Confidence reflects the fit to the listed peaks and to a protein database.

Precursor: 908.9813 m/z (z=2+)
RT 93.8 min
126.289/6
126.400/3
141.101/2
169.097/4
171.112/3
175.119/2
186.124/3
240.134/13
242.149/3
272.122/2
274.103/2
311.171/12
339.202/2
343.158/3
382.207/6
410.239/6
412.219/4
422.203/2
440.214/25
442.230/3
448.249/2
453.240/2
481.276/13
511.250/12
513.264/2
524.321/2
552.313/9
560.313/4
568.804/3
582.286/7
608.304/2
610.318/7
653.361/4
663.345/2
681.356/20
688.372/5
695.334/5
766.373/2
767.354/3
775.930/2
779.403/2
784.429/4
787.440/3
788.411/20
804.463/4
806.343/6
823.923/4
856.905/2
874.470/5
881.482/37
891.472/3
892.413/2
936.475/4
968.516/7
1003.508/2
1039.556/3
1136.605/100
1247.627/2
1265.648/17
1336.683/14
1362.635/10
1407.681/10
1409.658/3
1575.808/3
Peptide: AVAPAAAEPASPPPAATATR
Conf.: 0.99
Runners-up: none in contention
PTMs: none | Chemical formula: C79H129N23O26 | Theoretical neutral mass: 1815.9479 Da | Precursor error: +0.1 ppm | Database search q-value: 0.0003 | Measured neutral mass: 1815.948 Da | Termini: one end was not made by the enzyme | Stretches of unproven order: A1-V2, P13-A16, T17-T19
Ion assignments:
- 141.10: internal-AP-CO
- 169.10: internal-AP
- 171.11: b2
- 175.12: y1
- 240.13: internal-APA
- 242.15: b3
- 272.12: internal-AAE
- 311.17: internal-APAA
- 339.20: b4
- 343.16: internal-AAAE
- 410.24: b5
- 412.22: internal-PAATA
- 440.21: internal-PAAAE
- 448.25: y4
- 481.28: b6
- 513.26: internal-PAATAT
- 524.32: a7
- 552.31: b7
- 568.80: y12++
- 653.36: a8
- 663.35: b8-H2O
- 681.36: b8
- 779.40: y17-H2O++
- 784.43: y8
- 788.41: y17++
- 823.92: y18++
- 881.48: y9
- 936.48: b11
- 968.52: y10
- 1039.56: y11
- 1136.61: y12
- 1247.63: y13-H2O
- 1265.65: y13
- 1336.68: y14
- 1575.81: y17

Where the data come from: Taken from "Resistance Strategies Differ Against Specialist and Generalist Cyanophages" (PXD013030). Sample conditions: organism: Synechococcus; treatment: cyanophage infection. The protease used was trypsin. Precursors were fragmented using HCD; instrument: Q Exactive.